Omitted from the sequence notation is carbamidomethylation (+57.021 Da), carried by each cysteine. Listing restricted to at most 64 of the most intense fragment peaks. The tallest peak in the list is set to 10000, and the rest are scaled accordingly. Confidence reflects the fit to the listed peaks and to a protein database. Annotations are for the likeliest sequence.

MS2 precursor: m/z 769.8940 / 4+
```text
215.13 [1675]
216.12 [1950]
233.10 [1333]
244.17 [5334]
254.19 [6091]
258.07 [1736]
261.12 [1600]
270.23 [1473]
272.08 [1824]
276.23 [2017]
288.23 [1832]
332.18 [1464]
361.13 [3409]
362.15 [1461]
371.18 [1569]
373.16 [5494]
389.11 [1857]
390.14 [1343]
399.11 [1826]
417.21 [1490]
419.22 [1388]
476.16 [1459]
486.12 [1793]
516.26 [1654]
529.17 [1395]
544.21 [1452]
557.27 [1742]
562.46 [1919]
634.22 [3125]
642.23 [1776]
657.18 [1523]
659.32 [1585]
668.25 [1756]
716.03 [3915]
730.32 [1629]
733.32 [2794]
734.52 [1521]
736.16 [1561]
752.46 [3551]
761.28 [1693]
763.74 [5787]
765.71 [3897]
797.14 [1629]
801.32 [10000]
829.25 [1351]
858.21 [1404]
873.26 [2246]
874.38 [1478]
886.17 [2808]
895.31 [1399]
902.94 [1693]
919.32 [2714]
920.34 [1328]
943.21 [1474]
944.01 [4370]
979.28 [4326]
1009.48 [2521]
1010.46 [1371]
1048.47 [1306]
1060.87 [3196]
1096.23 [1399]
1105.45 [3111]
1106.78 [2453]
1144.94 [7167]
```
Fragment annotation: 244.17 -> a3, 272.08 -> b3, 361.13 -> y3, 371.18 -> b4, 476.16 -> y4, 557.27 -> b6-18, 562.46 -> y9^2+, 716.03 -> y12^2+, 736.16 -> y6, 763.74 -> y21^3+, 797.14 -> y22^3+, 801.32 -> y14^2+, 873.26 -> y7, 874.38 -> y7 isotope, 886.17 -> y16^2+ or b9, 902.94 -> y25^3+, 943.21 -> y17^2+ or b27-18^3+, 979.28 -> y18^2+, 1060.87 -> y19^2+, 1096.23 -> y20^2+, 1144.94 -> y21^2+
Peptide matches:
#1 GTIVGFLTPAYAN[Deamidated]GIAVSGYHLHFIDEGR: tentative, 45%

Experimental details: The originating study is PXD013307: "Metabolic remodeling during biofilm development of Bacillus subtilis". The origin of the sample is Bacillus subtilis subsp. subtilis NCIB 3610 = ATCC 6051 = DSM 10. Proteins were subjected to digestion with trypsin. The spectra were recorded with HCD fragmentation. Fragment masses are of low resolution, good to about 0.5 m/z.